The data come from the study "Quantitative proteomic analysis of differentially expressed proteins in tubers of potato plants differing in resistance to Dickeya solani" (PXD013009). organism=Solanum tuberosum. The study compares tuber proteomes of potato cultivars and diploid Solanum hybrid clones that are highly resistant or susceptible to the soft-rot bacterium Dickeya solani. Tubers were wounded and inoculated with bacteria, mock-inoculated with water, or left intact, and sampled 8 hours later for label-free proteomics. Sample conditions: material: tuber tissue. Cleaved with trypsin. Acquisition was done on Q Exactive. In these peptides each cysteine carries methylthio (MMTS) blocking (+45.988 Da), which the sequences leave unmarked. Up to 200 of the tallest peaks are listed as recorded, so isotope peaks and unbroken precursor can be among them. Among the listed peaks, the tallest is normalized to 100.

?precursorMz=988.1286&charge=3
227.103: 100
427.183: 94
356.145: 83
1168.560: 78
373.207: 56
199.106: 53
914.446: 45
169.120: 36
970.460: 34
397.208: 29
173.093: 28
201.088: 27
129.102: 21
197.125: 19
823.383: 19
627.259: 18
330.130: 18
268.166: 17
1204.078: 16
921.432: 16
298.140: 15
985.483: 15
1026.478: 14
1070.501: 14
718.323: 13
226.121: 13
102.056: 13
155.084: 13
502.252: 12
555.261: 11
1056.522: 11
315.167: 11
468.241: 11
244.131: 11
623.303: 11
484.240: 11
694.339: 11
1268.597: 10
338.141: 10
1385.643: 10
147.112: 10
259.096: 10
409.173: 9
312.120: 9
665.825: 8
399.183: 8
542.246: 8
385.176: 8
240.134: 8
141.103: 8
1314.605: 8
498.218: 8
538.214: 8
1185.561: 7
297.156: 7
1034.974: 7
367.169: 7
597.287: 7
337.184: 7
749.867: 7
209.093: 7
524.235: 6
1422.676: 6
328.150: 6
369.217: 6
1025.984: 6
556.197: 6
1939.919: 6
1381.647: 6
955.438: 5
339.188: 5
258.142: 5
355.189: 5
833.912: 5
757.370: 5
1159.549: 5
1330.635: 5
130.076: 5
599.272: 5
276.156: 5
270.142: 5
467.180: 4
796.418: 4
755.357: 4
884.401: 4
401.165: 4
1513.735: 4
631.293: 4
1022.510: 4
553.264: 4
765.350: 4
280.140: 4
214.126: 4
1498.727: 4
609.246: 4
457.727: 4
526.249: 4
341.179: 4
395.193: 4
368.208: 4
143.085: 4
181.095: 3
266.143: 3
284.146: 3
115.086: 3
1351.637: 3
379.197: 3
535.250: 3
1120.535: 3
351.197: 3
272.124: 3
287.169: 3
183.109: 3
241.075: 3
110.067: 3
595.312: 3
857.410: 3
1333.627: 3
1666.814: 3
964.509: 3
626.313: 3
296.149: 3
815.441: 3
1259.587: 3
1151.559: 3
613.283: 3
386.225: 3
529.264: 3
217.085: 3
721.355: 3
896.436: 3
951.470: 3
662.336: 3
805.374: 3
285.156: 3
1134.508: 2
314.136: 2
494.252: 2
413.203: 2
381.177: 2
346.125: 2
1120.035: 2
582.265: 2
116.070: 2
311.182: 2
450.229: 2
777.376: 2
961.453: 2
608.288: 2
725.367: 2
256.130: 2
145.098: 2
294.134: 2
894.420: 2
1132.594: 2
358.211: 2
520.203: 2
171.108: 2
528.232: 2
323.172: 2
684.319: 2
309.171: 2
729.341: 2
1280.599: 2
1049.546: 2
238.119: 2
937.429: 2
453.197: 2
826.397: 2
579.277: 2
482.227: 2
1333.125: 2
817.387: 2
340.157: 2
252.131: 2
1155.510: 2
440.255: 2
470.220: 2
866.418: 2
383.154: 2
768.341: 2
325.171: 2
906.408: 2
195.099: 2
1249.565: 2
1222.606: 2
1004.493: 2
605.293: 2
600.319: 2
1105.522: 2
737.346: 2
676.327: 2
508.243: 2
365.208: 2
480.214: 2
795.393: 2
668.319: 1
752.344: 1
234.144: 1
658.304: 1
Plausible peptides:
1. AEPEEAPVAEPEAEKAEEAAPVSEEPEK | 0.99
PTMs: none
Formula: C126H196N30O52
Calculated mass: 2961.3615 Da
Mass error: +0.8 ppm
Explained intensity: 67%
Cleavages seen: 24 of 27
Species: Solanum tuberosum
Fragment annotation: 227.103 = int EP, 427.183 = b4, 356.145 = int EPE, 1168.560 = y22++, 373.207 = y3, 199.106 = int EP-CO, 914.446 = y8, 970.460 = y18++, 397.208 = int EAPV, 173.093 = a2, 201.088 = b2, 129.102 = y1-H2O, 823.383 = b8, 627.259 = b6, 330.130 = int EEA, 268.166 = int APV, 1204.078 = y23++, 921.432 = y26+++, 298.140 = b3, 985.483 = y9, 1026.478 = y19-H2O++ isotope, 1070.501 = y20++, 718.323 = y6, 102.056 = imm. E, 502.252 = y4, 1056.522 = y10, 623.303 = int PEEAPV, 484.240 = y4-H2O, 1268.597 = y24++, 1385.643 = y13, 147.112 = y1, 409.173 = b4-H2O, 312.120 = int EEA-H2O, 542.246 = int PVSEE, 240.134 = int AAP, 1314.605 = y12, 538.214 = b5-H2O, 1185.561 = y11, 1034.974 = y19++, 209.093 = int EP-H2O, 524.235 = int PEEAP, 1025.984 = y19-H2O++, 1939.919 = y18, 1381.647 = y26++, 258.142 = y2-H2O, 757.370 = y14++, 1159.549 = y22-H2O++, 276.156 = y2, 270.142 = a3, 401.165 = int AEEA, 1513.735 = y14, 631.293 = y5, 609.246 = b6-H2O, 457.727 = y8++, 1120.535 = y21++ isotope, 272.124 = int EAA, 857.410 = y16++, 1333.627 = y25++ isotope, 626.313 = int PEAEKA, 1259.587 = y24-H2O++, 613.283 = y5-H2O, 896.436 = y8-H2O, 805.374 = b8-H2O, 413.203 = int PVSE, 346.125 = int SEE, 1120.035 = y21++, 961.453 = y18-H2O++, 894.420 = b9, 684.319 = y13-H2O++, 1333.125 = y25++, 817.387 = y7, 1249.565 = b12, 795.393 = a8